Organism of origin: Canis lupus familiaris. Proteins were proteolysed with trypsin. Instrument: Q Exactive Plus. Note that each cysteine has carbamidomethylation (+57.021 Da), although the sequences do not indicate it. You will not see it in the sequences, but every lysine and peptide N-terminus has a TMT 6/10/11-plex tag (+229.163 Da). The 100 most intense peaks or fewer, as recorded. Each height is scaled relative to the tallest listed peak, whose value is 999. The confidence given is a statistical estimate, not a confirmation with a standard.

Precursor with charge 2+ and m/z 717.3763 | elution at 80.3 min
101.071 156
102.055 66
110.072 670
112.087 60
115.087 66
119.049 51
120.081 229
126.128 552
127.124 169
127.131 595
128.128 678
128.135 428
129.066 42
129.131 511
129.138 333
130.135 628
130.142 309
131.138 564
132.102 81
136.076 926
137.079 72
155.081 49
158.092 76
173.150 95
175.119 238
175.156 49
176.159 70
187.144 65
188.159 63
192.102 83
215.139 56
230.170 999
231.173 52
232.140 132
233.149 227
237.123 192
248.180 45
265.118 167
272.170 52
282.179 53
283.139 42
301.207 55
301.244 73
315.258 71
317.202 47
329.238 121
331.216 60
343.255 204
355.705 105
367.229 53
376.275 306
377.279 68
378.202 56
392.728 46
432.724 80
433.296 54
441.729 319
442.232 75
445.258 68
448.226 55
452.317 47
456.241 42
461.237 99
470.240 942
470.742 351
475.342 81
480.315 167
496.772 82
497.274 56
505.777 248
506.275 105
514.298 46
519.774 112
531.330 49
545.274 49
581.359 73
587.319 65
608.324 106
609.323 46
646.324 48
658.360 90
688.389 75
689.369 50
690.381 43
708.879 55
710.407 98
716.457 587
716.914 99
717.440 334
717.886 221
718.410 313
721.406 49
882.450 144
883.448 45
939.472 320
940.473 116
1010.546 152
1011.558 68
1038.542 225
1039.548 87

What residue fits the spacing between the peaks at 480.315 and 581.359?
The residue mass of threonine (T) is 101.048, which matches the gap of 101.044.

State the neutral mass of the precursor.
Evaluating 2 × (m/z − 1.00728) gives 1432.738 Da.

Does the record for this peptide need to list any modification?
None to report.

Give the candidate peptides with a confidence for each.
LHTEGDGVYTL 0.99

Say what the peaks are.
immonium E 102.055, immonium H 110.072, reporter ion 126.128, reporter ion 127.124, reporter ion 127.131, reporter ion 128.128, reporter ion 128.135, reporter ion 129.131, reporter ion 129.138, reporter ion 130.135, reporter ion 130.142, reporter ion 131.138, y1+ 132.102, immonium Y 136.076, immonium Y iso1 137.079, y2-H2O+ 215.139, cleaved tag 230.170, cleaved tag iso1 231.173, y2+ 233.149, YT-CO internal 237.123, YT internal 265.118, a1+ 315.258, b1+ 343.255, y3-H2O+ 378.202, b6-H2O++ 432.724, b6++ 441.729, b6++ iso1 442.232, a2+ 452.317, b7-H2O++ 461.237, b7++ 470.240, b7++ iso1 470.742, b2+ 480.315, b8++ 519.774, b3+ 581.359, b4+ 710.407, b6+ 882.450, b6+ iso1 883.448, b7+ 939.472, b7+ iso1 940.473, a8+ 1010.546, a8+ iso1 1011.558, b8+ 1038.542, b8+ iso1 1039.548